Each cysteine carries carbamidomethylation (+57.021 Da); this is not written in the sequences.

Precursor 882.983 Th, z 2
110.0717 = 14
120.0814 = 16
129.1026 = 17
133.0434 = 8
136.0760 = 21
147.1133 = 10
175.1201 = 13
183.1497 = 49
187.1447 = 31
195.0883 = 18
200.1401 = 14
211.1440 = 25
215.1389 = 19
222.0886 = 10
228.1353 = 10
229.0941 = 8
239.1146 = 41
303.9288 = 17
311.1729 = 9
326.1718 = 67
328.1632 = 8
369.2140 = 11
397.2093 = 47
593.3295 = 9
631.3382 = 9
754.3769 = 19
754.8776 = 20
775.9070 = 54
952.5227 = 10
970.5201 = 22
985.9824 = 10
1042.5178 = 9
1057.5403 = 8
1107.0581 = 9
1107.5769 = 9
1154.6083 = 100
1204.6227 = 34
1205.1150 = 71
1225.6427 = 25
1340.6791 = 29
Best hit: TLPIDAPSPLENLEQK
Estimated confidence: 90%
Calculated mass: 1763.9305 Da
Matched intensity: 49%
Bond coverage: 8 of 15
Source protein: Microtubule-associated protein 4 (Map4, P27546)
Observed mass: 1763.951 Da
Specificity: one end was not made by the enzyme
Labelled peaks: 129.1026 y1-18; 147.1133 y1; 187.1447 a2; 215.1389 b2; 326.1718 int. PID; 397.2093 int. PIDA; 593.3295 b6-18; 631.3382 y5; 775.9070 y14^2; 952.5227 y8-18; 970.5201 y8; 1057.5403 y9; 1154.6083 y10; 1225.6427 y11; 1340.6791 y12

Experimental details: Species: Mus musculus. Cleavage enzyme: trypsin. Acquisition: HCD on Q Exactive HF-X.